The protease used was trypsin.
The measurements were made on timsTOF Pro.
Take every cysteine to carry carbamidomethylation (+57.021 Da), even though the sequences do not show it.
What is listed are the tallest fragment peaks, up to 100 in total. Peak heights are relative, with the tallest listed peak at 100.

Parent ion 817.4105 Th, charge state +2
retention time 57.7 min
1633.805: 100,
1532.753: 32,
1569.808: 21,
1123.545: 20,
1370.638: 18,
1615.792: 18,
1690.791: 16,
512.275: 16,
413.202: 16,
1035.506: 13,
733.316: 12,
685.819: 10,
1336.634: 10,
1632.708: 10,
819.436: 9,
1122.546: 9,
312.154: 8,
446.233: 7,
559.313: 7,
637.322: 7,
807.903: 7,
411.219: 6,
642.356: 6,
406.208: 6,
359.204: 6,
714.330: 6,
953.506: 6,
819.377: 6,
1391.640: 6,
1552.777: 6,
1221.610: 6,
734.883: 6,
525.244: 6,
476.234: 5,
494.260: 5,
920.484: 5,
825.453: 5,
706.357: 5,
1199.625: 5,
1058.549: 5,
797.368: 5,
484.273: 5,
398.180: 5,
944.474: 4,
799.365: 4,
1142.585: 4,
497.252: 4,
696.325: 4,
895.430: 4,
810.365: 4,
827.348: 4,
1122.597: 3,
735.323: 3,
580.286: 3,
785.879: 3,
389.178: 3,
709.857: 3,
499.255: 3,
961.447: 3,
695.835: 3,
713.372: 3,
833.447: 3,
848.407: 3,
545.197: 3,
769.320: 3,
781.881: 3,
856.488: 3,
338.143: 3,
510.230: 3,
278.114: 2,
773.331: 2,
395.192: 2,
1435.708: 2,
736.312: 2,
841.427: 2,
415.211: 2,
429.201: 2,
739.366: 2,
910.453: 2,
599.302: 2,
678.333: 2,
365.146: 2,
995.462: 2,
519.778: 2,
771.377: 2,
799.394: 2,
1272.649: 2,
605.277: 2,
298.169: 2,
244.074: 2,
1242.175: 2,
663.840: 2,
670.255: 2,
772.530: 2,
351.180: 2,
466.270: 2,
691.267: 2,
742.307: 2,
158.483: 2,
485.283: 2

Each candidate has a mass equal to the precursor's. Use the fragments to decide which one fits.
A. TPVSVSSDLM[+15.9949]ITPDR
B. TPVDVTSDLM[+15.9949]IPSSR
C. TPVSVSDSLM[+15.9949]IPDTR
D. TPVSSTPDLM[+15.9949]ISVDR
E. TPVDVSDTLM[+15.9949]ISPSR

Option E: TPVDVSDTLM[+15.9949]ISPSR.

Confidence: 99%
Fragment matches: 359.204 y3 +PSR, 446.233 y4 +S, 559.313 y5 +I, 706.357 y6 +M[+15.9949], 819.436 y7 +L, 920.484 y8 +T, 1035.506 y9 +D, 1122.546 y10 +S, 1221.610 y11 +V, 1336.634 y12 +D, 1435.708 y13 +V, 1532.753 y14 +P, 413.202 b4, 512.275 b5 +V, 599.302 b6 +S, 714.330 b7 +D, 429.201 y4-NH3, 642.356 y6-CH4SO, 856.488 y8-CH4SO, 1058.549 y10-CH4SO, 395.192 b4-H2O, 494.260 b5-H2O, 696.325 b7-H2O, 797.368 b8-H2O, 910.453 b9-H2O, 484.273 a5, 1633.805 p, 312.154 int PVD, 411.219 int PVDV